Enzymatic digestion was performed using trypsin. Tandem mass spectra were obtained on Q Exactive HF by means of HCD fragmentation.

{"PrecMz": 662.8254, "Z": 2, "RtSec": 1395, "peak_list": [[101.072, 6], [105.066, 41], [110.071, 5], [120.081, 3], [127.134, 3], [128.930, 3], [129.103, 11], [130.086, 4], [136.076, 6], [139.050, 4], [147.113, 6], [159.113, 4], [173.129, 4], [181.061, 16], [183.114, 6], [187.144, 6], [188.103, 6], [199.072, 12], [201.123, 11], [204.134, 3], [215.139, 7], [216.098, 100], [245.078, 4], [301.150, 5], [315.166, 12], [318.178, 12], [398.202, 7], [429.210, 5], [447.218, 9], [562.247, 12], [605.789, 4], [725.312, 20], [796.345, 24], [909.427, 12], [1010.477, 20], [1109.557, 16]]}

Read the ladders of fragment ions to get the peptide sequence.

With m/z 662.8254 and charge 2+, the precursor has a neutral mass of 1323.636 Da.

From a start of water plus a proton (19.018), the y ions read from the C-terminal end:
y1 147.113: +128.095 = K
y2 204.134: +57.021 = G
y3 318.178: +114.044 = N
y4 447.218: +129.040 = E
y5 562.247: +115.029 = D
y6 725.312: +163.065 = Y
y7 796.345: +71.033 = A
y8 909.427: +113.082 = L/I
y9 1010.477: +101.050 = T
y10 1109.557: +99.080 = V
The gap from the last y ion to the whole peptide (MH+) is 215.09, which corresponds to a gap, perhaps N + T, or Q + S

b ladder (N-terminus first), start = proton (1.007):
b2 216.098: +215.091 = a gap, perhaps N + T, or Q + S
b3 315.166: +99.068 = V

Combined: <gap 215.091>VTLAYDENGK. These steps give only the mass of each gap. Mass does not tell L from I, so L stands for either.

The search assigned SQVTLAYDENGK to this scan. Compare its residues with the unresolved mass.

215.091: SQ, 215.091 by calculation
Calculated mass 1323.631 Da; observed 1323.636 Da.

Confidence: almost certain
Fragment annotation:
immonium Q 101.072
y1-H2O+ 129.103
y1-NH3+ 130.086
immonium Y 136.076
y1+ 147.113
internal VT-CO 173.129
internal VT-H2O 183.114
internal TL-CO 187.144
a2+ 188.103
b2-NH3+ 199.072
internal VT 201.123
y2+ 204.134
internal TL 215.139
b2+ 216.098
internal DE 245.078
y3-NH3+ 301.150
b3+ 315.166
y3+ 318.178
b4-H2O+ 398.202
y4-H2O+ 429.210
y4+ 447.218
y5+ 562.247
y6+ 725.312
y7+ 796.345
y8+ 909.427
y9+ 1010.477
y10+ 1109.557